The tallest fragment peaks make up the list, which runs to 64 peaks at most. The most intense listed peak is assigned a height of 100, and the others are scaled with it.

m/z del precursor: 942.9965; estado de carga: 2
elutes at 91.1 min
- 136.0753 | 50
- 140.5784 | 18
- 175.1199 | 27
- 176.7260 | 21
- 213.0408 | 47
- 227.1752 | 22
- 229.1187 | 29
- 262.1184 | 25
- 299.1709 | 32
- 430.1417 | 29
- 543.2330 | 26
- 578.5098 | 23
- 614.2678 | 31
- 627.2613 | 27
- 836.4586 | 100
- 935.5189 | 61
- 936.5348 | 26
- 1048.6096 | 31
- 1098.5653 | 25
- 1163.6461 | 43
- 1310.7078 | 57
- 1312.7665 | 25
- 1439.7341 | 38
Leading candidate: ALNFEFDLVFTSVLNR
Confidence: 0.99
Molecular formula: C88H133N21O25
Monoisotopic mass: 1883.9781 Da
Share of listed intensity explained: 54%
Cleavages seen: 8 of 15
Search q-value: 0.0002
Observed mass: 1883.978 Da
Ions assigned: y7+ = 836.4586 | y8+ = 935.5189 | y11+ = 1310.7078 | y10+ = 1163.6461 | y12+ = 1439.7341 | b3+ = 299.1709 | y9+ = 1048.6096 | internal-DL = 229.1187 | y1+ = 175.1199 | internal-NF = 262.1184

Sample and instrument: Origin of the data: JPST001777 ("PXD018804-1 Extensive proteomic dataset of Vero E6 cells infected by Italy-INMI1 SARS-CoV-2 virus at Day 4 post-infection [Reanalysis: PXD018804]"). Proteomic profiling of Vero E6 cells infected with the SARS-CoV-2 isolate Italy-INMI1, aimed at defining viral peptides suitable for detection. Cells were harvested 4 days after infection at a multiplicity of infection of 0.01. Experimental condition: organism: Chlorocebus sabaeus and SARS-CoV-2; strain: Vero E6 cells; virus isolate Italy-INMI1; material: cells; treatment: SARS-CoV-2 infection; dose: multiplicity of infection 0.01; time: 4 days post-infection. Protease: trypsin. Instrument for these spectra: Q Exactive HF.